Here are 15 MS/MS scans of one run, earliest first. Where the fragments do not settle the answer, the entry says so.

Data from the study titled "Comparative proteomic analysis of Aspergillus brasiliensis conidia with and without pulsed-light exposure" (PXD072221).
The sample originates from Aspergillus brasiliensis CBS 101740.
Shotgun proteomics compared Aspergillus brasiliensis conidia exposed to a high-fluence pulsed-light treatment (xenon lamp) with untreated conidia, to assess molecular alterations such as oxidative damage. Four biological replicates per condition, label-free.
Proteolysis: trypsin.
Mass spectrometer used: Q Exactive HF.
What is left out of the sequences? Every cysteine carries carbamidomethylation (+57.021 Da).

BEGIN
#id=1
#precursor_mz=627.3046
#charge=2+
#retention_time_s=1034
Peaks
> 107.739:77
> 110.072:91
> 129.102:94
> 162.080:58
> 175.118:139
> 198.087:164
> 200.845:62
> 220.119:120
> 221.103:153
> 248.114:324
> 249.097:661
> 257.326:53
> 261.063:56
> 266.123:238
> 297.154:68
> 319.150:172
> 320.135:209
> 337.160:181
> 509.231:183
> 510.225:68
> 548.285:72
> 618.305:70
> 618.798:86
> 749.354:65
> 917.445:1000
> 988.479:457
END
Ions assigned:
- 175.118: y1
- 548.285: y4
- 749.354: y6
- 917.445: y8
- 988.479: y9
- 266.123: b2
- 337.160: b3
- 248.114: b2-H2O
- 249.097: b2-NH3
- 319.150: b3-H2O
- 320.135: b3-NH3
- 110.072: imm H
Leading candidate: QHAPASNPFER (99%)
Precursor mass error: -0.2 ppm
Protein's organism: Aspergillus brasiliensis

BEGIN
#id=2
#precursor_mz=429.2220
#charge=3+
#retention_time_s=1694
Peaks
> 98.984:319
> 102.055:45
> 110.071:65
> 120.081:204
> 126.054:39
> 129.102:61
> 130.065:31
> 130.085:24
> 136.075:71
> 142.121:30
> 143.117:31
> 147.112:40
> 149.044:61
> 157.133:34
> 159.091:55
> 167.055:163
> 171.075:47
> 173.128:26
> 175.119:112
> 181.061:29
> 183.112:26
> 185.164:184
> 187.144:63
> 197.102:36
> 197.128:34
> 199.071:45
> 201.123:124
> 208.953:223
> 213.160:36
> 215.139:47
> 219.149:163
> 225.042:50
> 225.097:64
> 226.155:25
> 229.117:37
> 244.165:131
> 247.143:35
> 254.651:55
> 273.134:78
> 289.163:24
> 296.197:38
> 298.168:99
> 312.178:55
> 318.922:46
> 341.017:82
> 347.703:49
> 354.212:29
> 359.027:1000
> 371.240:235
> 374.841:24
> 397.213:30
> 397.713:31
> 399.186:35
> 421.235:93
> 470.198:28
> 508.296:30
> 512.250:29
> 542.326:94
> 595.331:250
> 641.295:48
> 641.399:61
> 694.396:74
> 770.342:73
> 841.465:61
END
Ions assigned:
- 175.119: y1
- 371.240: y3
- 508.296: y4
- 254.651: y4²⁺
- 595.331: y5
- 298.168: y5²⁺
- 694.396: y6
- 347.703: y6²⁺
- 841.465: y7
- 421.235: y7²⁺
- 354.212: y3-NH3
- 289.163: y5-H2O²⁺
- 199.071: b2-H2O
- 102.055: a1
- 110.071: imm H
- 120.081: imm F
Leading candidate: ESDIFVSHPVR (99%)
Precursor mass error: -1.6 ppm
Protein's organism: Aspergillus brasiliensis

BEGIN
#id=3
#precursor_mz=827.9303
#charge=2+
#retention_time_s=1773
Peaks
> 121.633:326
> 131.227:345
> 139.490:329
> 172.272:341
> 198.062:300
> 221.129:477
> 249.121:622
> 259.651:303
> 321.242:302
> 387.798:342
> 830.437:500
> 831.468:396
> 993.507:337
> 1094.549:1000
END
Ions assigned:
- 830.437: y8
- 993.507: y9
- 1094.549: y10
- 249.121: b2
- 221.129: a2
Leading candidate: TFVNVTYGPNASTRK (90%)
Precursor mass error: -0.9 ppm
Protein's organism: Aspergillus brasiliensis

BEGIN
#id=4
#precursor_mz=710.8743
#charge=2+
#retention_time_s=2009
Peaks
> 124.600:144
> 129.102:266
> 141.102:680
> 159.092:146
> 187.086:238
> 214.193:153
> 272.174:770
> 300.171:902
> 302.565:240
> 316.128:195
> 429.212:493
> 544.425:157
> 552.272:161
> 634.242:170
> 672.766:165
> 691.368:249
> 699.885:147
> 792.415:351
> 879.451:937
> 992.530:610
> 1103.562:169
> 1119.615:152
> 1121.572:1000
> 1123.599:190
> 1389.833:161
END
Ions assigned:
- 691.368: y6
- 792.415: y7
- 879.451: y8
- 992.530: y9
- 1121.572: y10
- 300.171: b2
- 429.212: b3
- 129.102: y1-H2O
- 1103.562: y10-H2O
- 272.174: a2
- 316.128: int(WE)
- 159.092: imm W
Leading candidate: LWELSTGETTRK (90%)
Precursor mass error: -1.2 ppm
Protein's organism: Aspergillus brasiliensis

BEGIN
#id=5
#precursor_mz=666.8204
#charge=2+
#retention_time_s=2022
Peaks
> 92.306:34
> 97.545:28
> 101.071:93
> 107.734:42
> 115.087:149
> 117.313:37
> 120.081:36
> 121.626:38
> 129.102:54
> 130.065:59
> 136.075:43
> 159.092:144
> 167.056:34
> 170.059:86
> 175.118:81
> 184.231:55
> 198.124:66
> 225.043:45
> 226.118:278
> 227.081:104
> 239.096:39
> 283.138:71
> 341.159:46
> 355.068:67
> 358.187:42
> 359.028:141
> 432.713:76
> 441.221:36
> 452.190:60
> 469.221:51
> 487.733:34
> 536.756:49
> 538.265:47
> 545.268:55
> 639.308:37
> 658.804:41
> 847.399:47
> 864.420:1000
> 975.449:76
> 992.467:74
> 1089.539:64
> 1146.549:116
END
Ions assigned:
- 175.118: y1
- 538.265: y4
- 639.308: y5
- 864.420: y7
- 432.713: y7²⁺
- 992.467: y8
- 1089.539: y9
- 545.268: y9²⁺
- 1146.549: y10
- 341.159: b3
- 469.221: b4
- 847.399: y7-NH3
- 975.449: y8-NH3
- 487.733: y8-H2O²⁺
- 536.756: y9-NH3²⁺
- 452.190: b4-NH3
- 441.221: a4
- 198.124: int(PQ-CO)
- 226.118: int(PQ)
- 283.138: int(GPQ)
- 101.071: imm Q
- 136.075: imm Y
- 159.092: imm W
Leading candidate: WGPQPQTYAER (99%)
Precursor mass error: +0.3 ppm
Protein's organism: Aspergillus brasiliensis

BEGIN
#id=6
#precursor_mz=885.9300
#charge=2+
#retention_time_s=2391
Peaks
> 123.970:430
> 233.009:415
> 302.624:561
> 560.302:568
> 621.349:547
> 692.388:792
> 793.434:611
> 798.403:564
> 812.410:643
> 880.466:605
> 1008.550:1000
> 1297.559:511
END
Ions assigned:
- 621.349: b5
- 692.388: b6
- 793.434: b7
- 880.466: b8
- 1008.550: b9
- 812.410: b14²⁺
- 560.302: b10-H2O²⁺
Leading candidate: GRFFLATSKEEEEVE (90%)
Precursor mass error: -1.0 ppm
Protein's organism: Aspergillus brasiliensis

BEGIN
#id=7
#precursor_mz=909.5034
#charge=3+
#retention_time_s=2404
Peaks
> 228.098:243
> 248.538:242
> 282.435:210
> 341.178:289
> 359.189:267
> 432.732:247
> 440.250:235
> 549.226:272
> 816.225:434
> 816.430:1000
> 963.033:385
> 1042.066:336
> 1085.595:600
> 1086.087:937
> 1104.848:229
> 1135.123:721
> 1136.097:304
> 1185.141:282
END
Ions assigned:
- 963.033: y18²⁺
- 1042.066: y20²⁺
- 1085.595: y21²⁺
- 1135.123: y22²⁺
- 359.189: b4
- 228.098: b3-H2O
- 341.178: b4-H2O
- 440.250: b5-H2O
- 1086.087: y21²⁺ 13C
Leading candidate: ASSIVVSGTPIHRPNGQILANPTATPK (60%); alternatively anything else (40%)

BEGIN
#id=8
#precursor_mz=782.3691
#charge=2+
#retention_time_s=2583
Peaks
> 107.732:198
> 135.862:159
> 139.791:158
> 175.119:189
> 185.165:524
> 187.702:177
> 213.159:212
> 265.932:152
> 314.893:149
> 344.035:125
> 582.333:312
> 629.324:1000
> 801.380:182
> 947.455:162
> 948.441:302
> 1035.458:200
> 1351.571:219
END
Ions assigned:
- 175.119: y1
- 629.324: y5
- 948.441: y8
- 1351.571: y12
- 213.159: b2
- 185.165: a2
Leading candidate: VISDNSFGDPVEER (90%)
Precursor mass error: +1.5 ppm
Protein's organism: Aspergillus brasiliensis

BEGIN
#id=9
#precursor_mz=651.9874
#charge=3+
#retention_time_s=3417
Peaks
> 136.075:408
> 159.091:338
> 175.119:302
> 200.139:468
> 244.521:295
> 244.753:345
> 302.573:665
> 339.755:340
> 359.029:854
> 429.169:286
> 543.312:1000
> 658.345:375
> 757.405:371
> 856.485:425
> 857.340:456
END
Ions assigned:
- 543.312: y5
- 658.345: y6
- 757.405: y7
- 856.485: y8
- 857.340: b8
- 429.169: b8²⁺
- 200.139: y2-H2O
- 159.091: imm W
Leading candidate: GTGHWASCIQVVDPLDAK (90%)
Precursor mass error: -0.5 ppm
Protein's organism: Aspergillus brasiliensis

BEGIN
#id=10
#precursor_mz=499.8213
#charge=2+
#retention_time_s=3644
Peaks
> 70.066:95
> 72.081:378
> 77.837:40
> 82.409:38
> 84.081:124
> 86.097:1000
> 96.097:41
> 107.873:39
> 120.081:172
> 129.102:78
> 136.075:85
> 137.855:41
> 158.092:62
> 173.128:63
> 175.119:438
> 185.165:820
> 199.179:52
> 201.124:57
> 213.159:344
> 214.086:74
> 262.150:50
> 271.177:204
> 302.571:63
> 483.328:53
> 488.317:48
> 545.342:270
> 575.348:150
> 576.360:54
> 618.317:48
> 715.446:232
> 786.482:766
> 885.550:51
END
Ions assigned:
- 175.119: y1
- 488.317: y4
- 545.342: y5
- 715.446: y7
- 786.482: y8
- 885.550: y9
- 213.159: b2
- 158.092: y1-NH3
- 271.177: y2-NH3
- 185.165: a2
- 173.128: int(SL-CO)
- 201.124: int(SL)
- 72.081: imm V
- 86.097: imm L/I
Leading candidate: LVAGIGSLLR (99%)
Precursor mass error: -0.4 ppm
Protein's organism: Aspergillus brasiliensis

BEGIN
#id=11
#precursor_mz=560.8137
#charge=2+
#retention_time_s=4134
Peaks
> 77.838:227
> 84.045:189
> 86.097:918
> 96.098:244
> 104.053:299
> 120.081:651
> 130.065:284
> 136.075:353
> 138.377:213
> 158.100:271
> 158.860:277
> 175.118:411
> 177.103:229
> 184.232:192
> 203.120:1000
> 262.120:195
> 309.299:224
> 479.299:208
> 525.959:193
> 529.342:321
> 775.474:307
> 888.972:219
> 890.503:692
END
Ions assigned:
- 175.118: y1
- 529.342: y4
- 775.474: y6
- 890.503: y7
- 203.120: a2
- 84.045: imm Q-NH3
- 86.097: imm L/I
- 104.053: imm M
- 120.081: imm F
Leading candidate: MVDFVIQIR (98%)
Precursor mass error: +1.6 ppm
Protein's organism: Aspergillus brasiliensis

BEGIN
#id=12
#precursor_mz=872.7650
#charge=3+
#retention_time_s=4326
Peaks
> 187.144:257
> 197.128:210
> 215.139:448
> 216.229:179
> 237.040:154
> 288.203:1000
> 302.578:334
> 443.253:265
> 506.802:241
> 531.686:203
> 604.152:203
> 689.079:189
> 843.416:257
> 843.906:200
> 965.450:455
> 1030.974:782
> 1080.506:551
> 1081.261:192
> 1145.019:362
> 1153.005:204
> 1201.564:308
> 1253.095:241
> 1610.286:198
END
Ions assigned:
- 288.203: y2
- 506.802: y9²⁺
- 843.416: y15²⁺
- 965.450: y17²⁺
- 1030.974: y18²⁺
- 1080.506: y19²⁺
- 1145.019: y20²⁺
- 1201.564: y21²⁺
- 215.139: b2
- 197.128: b2-H2O
- 187.144: a2
Leading candidate: ITLEVMDEESINDDRPLGSVDLR (90%)
Precursor mass error: -0.6 ppm
Protein's organism: Aspergillus brasiliensis

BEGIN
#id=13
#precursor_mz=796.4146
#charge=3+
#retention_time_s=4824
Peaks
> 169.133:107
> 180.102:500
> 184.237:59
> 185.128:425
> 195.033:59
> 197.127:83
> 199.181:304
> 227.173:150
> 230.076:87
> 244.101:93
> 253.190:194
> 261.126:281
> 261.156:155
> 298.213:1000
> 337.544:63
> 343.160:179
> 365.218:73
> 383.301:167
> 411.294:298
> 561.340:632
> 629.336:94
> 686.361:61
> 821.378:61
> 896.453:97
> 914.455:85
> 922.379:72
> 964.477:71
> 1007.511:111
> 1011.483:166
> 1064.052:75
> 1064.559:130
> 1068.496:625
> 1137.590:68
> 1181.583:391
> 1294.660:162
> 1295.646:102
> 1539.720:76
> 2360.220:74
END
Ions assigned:
- 261.156: y2
- 686.361: y5
- 914.455: y16²⁺
- 1007.511: y18²⁺
- 1137.590: y20²⁺
- 261.126: b2
- 1064.052: b19²⁺
- 197.127: b2-CH4SO
- 629.336: b6-H2O
- 1064.559: b19²⁺ 13C
Leading candidate: IM(ox)ISVSGIQADLRDVSYYVNK (90%)
Precursor mass error: +0.7 ppm
Protein's organism: Aspergillus brasiliensis
Looks chimeric with: IAIIIGDGYDPVAFK/2 at m/z 796.44, with b2 185.128, b3 298.213, y3 365.218, b4 411.294, y5 561.340, y8 896.453, y9 1011.483, y10 1068.496, y11 1181.583, y12 1294.660

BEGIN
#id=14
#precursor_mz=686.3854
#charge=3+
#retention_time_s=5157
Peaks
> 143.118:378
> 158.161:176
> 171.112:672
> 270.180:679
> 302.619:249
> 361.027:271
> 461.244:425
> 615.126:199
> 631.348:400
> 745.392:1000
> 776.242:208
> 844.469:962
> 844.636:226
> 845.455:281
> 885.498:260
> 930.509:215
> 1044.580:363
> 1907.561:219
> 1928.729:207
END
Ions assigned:
- 461.244: y4
- 631.348: y6
- 745.392: y7
- 844.469: y8
- 1044.580: y10
- 171.112: b2
- 270.180: b3
- 885.498: b8
- 143.118: a2
Leading candidate: AVVILEM(ox)IQTVVNGISQAR (90%)
Precursor mass error: -0.3 ppm
Protein's organism: Aspergillus brasiliensis

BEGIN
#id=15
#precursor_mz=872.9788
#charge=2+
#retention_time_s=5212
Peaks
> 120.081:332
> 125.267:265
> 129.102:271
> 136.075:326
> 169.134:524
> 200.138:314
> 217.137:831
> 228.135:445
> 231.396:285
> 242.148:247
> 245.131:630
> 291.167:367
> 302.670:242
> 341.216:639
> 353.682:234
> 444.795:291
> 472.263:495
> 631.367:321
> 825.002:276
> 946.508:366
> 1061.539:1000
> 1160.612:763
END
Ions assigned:
- 291.167: y3
- 631.367: y6
- 946.508: y9
- 1061.539: y10
- 1160.612: y11
- 245.131: b2
- 472.263: b4
- 129.102: y1-H2O
- 217.137: a2
- 200.138: int(LN-CO)
- 228.135: int(LN)
- 341.216: int(LNL)
Leading candidate: IMLNLVDDVTNLLGSK (90%)
Precursor mass error: -0.6 ppm
Protein's organism: Aspergillus brasiliensis